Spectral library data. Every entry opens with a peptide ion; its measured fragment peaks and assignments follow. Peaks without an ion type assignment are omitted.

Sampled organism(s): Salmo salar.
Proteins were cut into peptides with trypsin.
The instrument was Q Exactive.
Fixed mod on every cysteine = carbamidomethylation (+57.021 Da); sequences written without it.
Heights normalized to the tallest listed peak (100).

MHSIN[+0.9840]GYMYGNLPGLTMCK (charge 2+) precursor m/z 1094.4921
{806.39, 100.00} (y7), {269.11, 87.26} (b2), {356.14, 31.18} (b3), {539.23, 25.05} (y4),
{307.14, 24.06} (y2), {338.13, 22.75} (b3-H2O), {919.47, 14.39} (y8), {438.18, 11.84} (y3),
{451.21, 9.92} (b4-H2O), {1382.60, 9.73} (b12), {1384.63, 9.73} (y12), {1719.74, 6.34} (y15),
{1604.75, 6.07} (y14), {1365.56, 5.40} (b12-NH3), {788.38, 5.37} (y7-H2O), {709.33, 5.23} (y6),
{584.26, 5.19} (b5), {1919.87, 5.00} (y17), {1253.60, 4.07} (y11), {935.38, 3.90} (b8),
{804.33, 3.16} (b7)
Probability: 99%

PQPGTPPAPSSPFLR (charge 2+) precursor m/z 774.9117
{534.80, 100.00} (y10++), {1068.59, 82.08} (y10), {1323.71, 80.18} (y13), {226.12, 72.75} (b2),
{971.53, 38.33} (y9), {803.45, 31.81} (y7), {169.10, 15.30} (internal PA), {198.12, 15.01} (a2),
{256.13, 12.00} (internal PGT), {175.12, 11.98} (y1), {481.24, 6.64} (b5), {619.35, 5.17} (y5),
{1305.69, 5.00} (y13-H2O), {874.48, 4.79} (y8), {706.39, 4.78} (y6), {662.86, 4.49} (y13++ isotope),
{662.35, 3.99} (y13++), {402.22, 3.38} (y7++)
Probability: 99%

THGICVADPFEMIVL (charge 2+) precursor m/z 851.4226
{854.38, 100.00} (b8), {374.17, 45.39} (internal PFE), {1227.55, 42.24} (b11), {1358.59, 30.86} (b12),
{614.27, 27.51} (b11++), {217.13, 25.44} (internal PF-CO), {245.13, 21.23} (internal PF), {476.22, 19.90} (b9++),
{1098.51, 14.94} (b10), {739.35, 14.48} (b7), {668.32, 13.79} (b6), {231.17, 12.73} (y2),
{569.25, 10.89} (b5), {489.20, 9.70} (internal DPFE), {549.76, 8.47} (b10++), {296.14, 8.46} (b3),
{427.69, 7.99} (b8++), {505.21, 7.65} (internal PFEM), {679.80, 6.67} (b12++), {409.22, 4.22} (b4),
{836.37, 4.16} (b8-H2O), {951.44, 3.85} (b9), {381.22, 2.08} (a4)
Probability: 99%